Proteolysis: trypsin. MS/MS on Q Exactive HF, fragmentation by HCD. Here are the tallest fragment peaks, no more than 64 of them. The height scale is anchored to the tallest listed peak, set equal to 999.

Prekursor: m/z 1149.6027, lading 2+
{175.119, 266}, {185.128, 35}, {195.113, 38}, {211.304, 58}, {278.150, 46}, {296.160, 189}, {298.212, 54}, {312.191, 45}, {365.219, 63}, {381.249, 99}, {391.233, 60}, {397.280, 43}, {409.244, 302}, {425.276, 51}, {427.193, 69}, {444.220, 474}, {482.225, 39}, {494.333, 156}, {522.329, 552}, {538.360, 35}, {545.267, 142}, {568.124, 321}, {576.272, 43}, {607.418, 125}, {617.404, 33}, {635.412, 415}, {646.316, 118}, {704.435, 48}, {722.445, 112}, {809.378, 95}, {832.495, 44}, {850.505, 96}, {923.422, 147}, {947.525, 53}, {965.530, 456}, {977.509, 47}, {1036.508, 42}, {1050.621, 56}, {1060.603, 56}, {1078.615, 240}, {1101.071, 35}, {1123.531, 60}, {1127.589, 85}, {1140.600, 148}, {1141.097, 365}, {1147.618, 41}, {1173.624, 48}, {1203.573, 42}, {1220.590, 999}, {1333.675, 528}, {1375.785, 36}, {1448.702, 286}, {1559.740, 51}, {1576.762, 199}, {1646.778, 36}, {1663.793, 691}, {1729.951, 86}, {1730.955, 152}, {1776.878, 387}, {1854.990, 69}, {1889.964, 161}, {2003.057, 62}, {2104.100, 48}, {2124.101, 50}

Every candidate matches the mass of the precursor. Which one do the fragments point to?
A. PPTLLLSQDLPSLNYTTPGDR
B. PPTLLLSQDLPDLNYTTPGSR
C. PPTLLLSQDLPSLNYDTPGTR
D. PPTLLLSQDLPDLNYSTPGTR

Answer: A
The matched b and y ions number 30 for A, 22 for B, 27 for C and 22 for D.

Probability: 99%
Labelled peaks: 175.119 -> y1, 195.113 -> b2, 278.150 -> b3-H2O, 296.160 -> b3, 312.191 -> int(PTL), 381.249 -> a4, 391.233 -> b4-H2O, 409.244 -> b4, 425.276 -> int(PTLL), 427.193 -> y4-NH3, 444.220 -> y4, 494.333 -> a5, 522.329 -> b5, 538.360 -> int(PTLLL), 545.267 -> y5, 607.418 -> a6, 617.404 -> b6-H2O, 635.412 -> b6, 646.316 -> y6, 704.435 -> b7-H2O, 722.445 -> b7, 809.378 -> y7, 832.495 -> b8-H2O, 850.505 -> b8, 923.422 -> y8, 947.525 -> b9-H2O, 965.530 -> b9, 1036.508 -> y9, 1050.621 -> a10, 1060.603 -> b10-H2O, 1078.615 -> b10, 1101.071 -> y20++, 1123.531 -> y10, 1140.600 -> precursor-H2O++, 1141.097 -> precursor-NH3++, 1203.573 -> y11-NH3, 1220.590 -> y11, 1333.675 -> y12, 1375.785 -> b13, 1448.702 -> y13, 1559.740 -> y14-NH3, 1576.762 -> y14, 1646.778 -> y15-NH3, 1663.793 -> y15, 1776.878 -> y16, 1854.990 -> b17, 1889.964 -> y17, 2003.057 -> y18, 2104.100 -> y19, 2124.101 -> b20